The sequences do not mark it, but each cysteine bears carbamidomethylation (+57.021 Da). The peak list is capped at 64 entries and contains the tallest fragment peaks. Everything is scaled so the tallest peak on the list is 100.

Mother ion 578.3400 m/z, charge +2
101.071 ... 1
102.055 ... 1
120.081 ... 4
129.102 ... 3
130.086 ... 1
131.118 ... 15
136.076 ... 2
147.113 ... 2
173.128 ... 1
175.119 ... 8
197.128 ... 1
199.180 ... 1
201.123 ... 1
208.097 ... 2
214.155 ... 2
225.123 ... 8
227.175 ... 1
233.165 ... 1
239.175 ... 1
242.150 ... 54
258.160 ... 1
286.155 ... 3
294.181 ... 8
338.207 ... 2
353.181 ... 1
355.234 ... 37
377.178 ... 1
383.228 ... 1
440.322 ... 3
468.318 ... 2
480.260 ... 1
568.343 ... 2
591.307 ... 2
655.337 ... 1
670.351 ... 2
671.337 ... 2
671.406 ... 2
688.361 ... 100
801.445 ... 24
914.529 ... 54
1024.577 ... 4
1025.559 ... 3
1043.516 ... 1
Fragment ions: 101.071 -> Imm-Q | 173.128 -> IS-CO internal | 175.119 -> y1 | 199.180 -> LL-CO internal | 201.123 -> IS internal | 214.155 -> a2 | 225.123 -> b2-NH3 | 227.175 -> LL internal | 242.150 -> b2 | 338.207 -> b3-NH3 | 355.234 -> b3 | 377.178 -> y3 | 440.322 -> a4 | 468.318 -> b4 | 591.307 -> y5 | 670.351 -> y6-H2O | 671.337 -> y6-NH3 | 688.361 -> y6 | 801.445 -> y7 | 914.529 -> y8 | 1024.577 -> y9-H2O | 1025.559 -> y9-NH3
Candidates: {"LQLLPTISDR": 0.99}
PTMs: none
Calculated monoisotopic mass: 1154.6659 Da
Precursor error: -0.4 ppm
Bonds covered: 6 of 9
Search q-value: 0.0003
Measured neutral mass: 1154.665 Da
Order not shown by the fragments: L1-Q2, T6-I7, S8-D9

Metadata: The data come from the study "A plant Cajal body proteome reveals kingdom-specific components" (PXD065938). Sample from Nicotiana benthamiana. The sample: material: leaf nuclear fractions and isolated Cajal bodies; extract: fluorescence-activated sorted nuclei and particles, crosslink reversed; method: label-free, Orbitrap Exploris 480, top20 HCD; pooled peak list. Digestion was done with trypsin. Processing: isotope clusters collapsed and converted to charge 1; other peaks left as measured.